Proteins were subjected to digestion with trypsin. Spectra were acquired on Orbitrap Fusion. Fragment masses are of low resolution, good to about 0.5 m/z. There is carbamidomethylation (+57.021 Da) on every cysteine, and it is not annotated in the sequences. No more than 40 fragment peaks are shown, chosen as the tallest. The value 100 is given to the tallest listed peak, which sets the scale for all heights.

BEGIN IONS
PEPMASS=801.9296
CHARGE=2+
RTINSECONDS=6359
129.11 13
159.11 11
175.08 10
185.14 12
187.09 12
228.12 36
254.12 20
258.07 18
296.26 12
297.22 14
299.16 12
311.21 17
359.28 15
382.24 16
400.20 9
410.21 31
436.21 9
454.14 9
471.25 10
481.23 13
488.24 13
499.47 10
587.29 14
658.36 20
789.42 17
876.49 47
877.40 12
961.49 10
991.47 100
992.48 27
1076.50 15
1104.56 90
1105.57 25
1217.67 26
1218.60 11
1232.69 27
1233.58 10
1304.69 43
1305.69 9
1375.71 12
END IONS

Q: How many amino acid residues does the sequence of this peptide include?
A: Number of residues: 16.

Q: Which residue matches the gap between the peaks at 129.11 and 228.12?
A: The distance between the peaks is 99.01, which fits the residue mass of valine (V), 99.07.

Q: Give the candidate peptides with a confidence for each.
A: AGVASLIDSMAVELAR (prob. 99%)

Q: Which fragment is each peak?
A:
y9	991.47
y10	1104.56
y8	876.49
y12	1304.69
b3	228.12
y9 13C	992.48
y11	1217.67
y10 13C	1105.57
y6	658.36
y7	789.42
y3	359.28
y5	587.29
y4	488.24
b6-H2O	481.23
b2	129.11
y8 13C	877.40
y13	1375.71
b4	299.16
y11 13C	1218.60
a6 or y4-NH3	471.25
y1	175.08
b6	499.47
y12 13C	1305.69

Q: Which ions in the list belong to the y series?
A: y1, y3, y4, y5, y6, y7, y8, y9, y10, y11, y12 and y13.

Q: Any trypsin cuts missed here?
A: No site was missed.

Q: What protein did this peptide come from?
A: 2-deoxy-D-gluconate 3-dehydrogenase (MSMEG_3379, A0QXP6), residues 171 to 186.